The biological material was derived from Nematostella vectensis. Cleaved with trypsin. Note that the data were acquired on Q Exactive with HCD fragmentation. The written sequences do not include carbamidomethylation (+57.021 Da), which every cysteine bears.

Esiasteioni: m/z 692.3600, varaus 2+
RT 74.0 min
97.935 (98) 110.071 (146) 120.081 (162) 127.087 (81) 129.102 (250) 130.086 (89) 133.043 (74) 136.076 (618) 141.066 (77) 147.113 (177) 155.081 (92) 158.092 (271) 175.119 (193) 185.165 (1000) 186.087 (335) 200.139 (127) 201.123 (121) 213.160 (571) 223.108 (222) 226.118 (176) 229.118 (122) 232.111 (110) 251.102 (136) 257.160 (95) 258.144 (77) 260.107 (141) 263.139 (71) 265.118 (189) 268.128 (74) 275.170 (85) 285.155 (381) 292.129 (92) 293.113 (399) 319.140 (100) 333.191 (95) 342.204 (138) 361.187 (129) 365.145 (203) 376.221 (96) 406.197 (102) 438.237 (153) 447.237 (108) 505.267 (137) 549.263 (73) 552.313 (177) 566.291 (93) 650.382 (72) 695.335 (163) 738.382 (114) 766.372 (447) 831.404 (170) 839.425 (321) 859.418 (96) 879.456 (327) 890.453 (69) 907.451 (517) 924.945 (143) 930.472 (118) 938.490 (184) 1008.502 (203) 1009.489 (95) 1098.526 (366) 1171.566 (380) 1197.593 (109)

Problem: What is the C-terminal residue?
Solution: Lysine (K)

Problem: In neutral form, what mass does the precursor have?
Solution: Computed: 1382.705 Da. Method: (m/z − 1.00728) × 2.

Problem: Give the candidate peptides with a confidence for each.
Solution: IVYEIAEQYQK
Est. probability: 0.99
Not ruled out: n/a

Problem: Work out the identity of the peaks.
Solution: 129.102: y_1-H2O, 130.086: y_1-NH3, 136.076: imm(Y), 147.113: y_1, 185.165: a_2, 213.160: b_2, 257.160: y_2-H2O, 258.144: y_2-NH3, 275.170: y_2, 376.221: b_3, 406.197: int(YEI), 438.237: y_3, 505.267: b_4, 549.263: y_4-NH3, 566.291: y_4, 695.335: y_5, 766.372: y_6, 879.456: y_7, 1008.502: y_8, 1171.566: y_9

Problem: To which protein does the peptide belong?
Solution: Ig-like domain-containing protein (NEMVEDRAFT_v1g240549, A7RTE3), residues 569 to 579; it is shared, with other genes numbering 1.

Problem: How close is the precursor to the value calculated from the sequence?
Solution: The theoretical m/z is 692.3614, which gives an error of -2.0 ppm.

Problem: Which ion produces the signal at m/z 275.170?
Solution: m/z 275.170 is identified as y_2, representing the last 2 residues (QK), charge 1+.